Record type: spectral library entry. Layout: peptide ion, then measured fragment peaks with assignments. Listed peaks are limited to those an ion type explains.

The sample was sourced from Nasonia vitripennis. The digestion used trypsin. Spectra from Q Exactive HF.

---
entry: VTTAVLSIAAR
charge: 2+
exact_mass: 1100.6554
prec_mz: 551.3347
msms:
  - [86.097, 0.648, "immonium L/I"]
  - [143.117, 0.073, "internal-AV-28"]
  - [145.097, 0.077, "internal-TA-28"]
  - [155.082, 0.026, "internal-TA-18"]
  - [158.092, 0.033, "y1-17"]
  - [171.112, 0.034, "internal-AV"]
  - [173.092, 0.156, "internal-TA"]
  - [173.128, 0.369, "a2"]
  - [175.119, 0.294, "y1"]
  - [183.113, 0.176, "b2-18"]
  - [185.128, 0.034, "internal-IA"]
  - [185.164, 0.098, "internal-VL-28"]
  - [201.122, 0.371, "b2"]
  - [213.159, 0.034, "internal-VL"]
  - [246.155, 0.028, "y2"]
  - [254.149, 0.095, "internal-TAV-18"]
  - [272.161, 0.097, "internal-TAV"]
  - [284.160, 0.283, "b3-18"]
  - [317.191, 0.099, "y3"]
  - [345.213, 0.077, "a4"]
  - [355.196, 0.223, "b4-18"]
  - [373.208, 0.238, "b4"]
  - [430.277, 0.125, "y4"]
  - [442.272, 0.165, "y9-18^2"]
  - [454.265, 0.070, "b5-18"]
  - [517.309, 0.643, "y5"]
  - [630.392, 1.000, "y6"]
  - [729.461, 0.562, "y7"]
  - [800.500, 0.386, "y8"]
  - [901.545, 0.583, "y9"]
  - [1002.589, 0.073, "y10"]
Match probability: 0.99